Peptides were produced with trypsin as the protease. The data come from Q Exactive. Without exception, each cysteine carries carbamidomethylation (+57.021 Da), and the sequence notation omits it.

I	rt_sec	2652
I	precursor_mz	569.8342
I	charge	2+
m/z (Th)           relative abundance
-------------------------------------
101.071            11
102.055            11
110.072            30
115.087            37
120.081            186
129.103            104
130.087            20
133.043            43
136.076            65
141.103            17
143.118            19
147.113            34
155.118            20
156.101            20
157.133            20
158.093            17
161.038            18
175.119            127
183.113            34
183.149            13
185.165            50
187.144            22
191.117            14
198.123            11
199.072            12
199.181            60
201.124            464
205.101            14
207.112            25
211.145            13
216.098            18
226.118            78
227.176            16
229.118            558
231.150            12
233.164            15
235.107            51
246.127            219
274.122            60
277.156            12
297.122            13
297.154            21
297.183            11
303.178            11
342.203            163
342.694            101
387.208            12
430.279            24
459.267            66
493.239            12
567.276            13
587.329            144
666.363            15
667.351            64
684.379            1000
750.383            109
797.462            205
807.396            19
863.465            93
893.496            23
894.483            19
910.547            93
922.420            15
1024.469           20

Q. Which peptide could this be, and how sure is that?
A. DIIIPQANVR
How sure: almost certain
Could also be: -

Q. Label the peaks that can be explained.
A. 101.071: immonium Q | 158.093: y1-NH3 | 175.119: y1 | 183.149: int. IP-CO | 198.123: int. PQ-CO | 199.181: int. II-CO | 201.124: a2 | 211.145: int. IP | 226.118: int. PQ | 227.176: int. II | 229.118: b2 | 297.154: int. PQA | 342.203: b3 | 342.694: y6(2+) | 459.267: y4 | 587.329: y5 | 667.351: y6-NH3 | 684.379: y6 | 797.462: y7 | 910.547: y8

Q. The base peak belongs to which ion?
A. m/z: 684.379 | Ion: y6 | Description: the last 6 residues (PQANVR), charge 1+

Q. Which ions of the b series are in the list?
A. b2 and b3.

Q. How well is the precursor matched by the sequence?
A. Error in ppm: +2.8 (calculated m/z 569.8326).